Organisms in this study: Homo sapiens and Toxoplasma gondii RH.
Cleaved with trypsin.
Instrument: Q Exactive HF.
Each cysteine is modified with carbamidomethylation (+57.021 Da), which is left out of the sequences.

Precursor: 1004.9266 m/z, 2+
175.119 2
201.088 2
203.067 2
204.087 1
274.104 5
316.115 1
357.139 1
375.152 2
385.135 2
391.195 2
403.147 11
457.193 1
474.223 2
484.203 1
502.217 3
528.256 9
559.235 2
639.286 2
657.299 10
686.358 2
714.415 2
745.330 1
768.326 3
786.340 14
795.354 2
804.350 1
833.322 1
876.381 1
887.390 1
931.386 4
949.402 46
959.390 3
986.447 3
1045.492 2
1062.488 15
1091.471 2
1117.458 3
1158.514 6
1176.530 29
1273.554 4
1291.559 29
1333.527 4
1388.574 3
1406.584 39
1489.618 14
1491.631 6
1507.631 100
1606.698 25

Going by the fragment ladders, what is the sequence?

The precursor ion (m/z 1004.9266, charge 2+) has a neutral mass of 2007.839 Da.

y ladder, read from the C-terminal end, beginning with water plus a proton (19.018):
y1 175.119: +156.101 = R
y3 391.195: +216.076 = possibly D + T, or E + S (order not shown)
y4 528.256: +137.061 = H
y5 657.299: +129.043 = E
y6 786.340: +129.041 = E
y7 949.402: +163.062 = Y
y8 1062.488: +113.086 = L/I
y9 1176.530: +114.042 = N
y10 1291.559: +115.029 = D
y11 1406.584: +115.025 = D
y12 1507.631: +101.047 = T
y13 1606.698: +99.067 = V
The whole peptide (MH+) lies 402.15 above the last y ion, matching unidentified residues

b ions: N-terminus first, starting mass one proton (1.007):
b2 203.067: +202.060 = possibly A + M, or D + S (order not shown)
b3 274.104: +71.037 = A
b4 403.147: +129.043 = E
b5 502.217: +99.070 = V
b ion 833.322: +331.105 = unidentified residues

What the steps support is [gap 202.060]AEVTDDNLYEEH[gap 216.076]R; they leave the rest open. I and L are not distinguished.

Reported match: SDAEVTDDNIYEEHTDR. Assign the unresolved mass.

202.060: SD, 202.059 by calculation
216.076: TD, 216.075 by calculation
Peptide mass: 2007.829 Da (calculated).

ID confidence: near certain, 99%
What each peak is: 1507.63 (y(12)+), 949.40 (y(7)+), 1406.58 (y(11)+), 1291.56 (y(10)+), 1176.53 (y(9)+), 1606.70 (y(13)+), 1062.49 (y(8)+), 1489.62 (y(12)-H2O+), 786.34 (y(6)+), 403.15 (b(4)+), 657.30 (y(5)+), 528.26 (y(4)+), 1158.51 (y(9)-H2O+), 274.10 (b(3)+), 1273.55 (y(10)-H2O+), 931.39 (y(7)-H2O+), 1388.57 (y(11)-H2O+), 768.33 (y(6)-H2O+), 502.22 (b(5)+), 391.20 (y(3)+), 639.29 (y(5)-H2O+), 375.15 (a(4)+), 201.09 (int(AE)), 385.14 (b(4)-H2O+), 203.07 (b(2)+), 175.12 (y(1)+), 474.22 (a(5)+), 484.20 (b(5)-H2O+), 833.32 (b(8)+), 316.12 (int(DAE))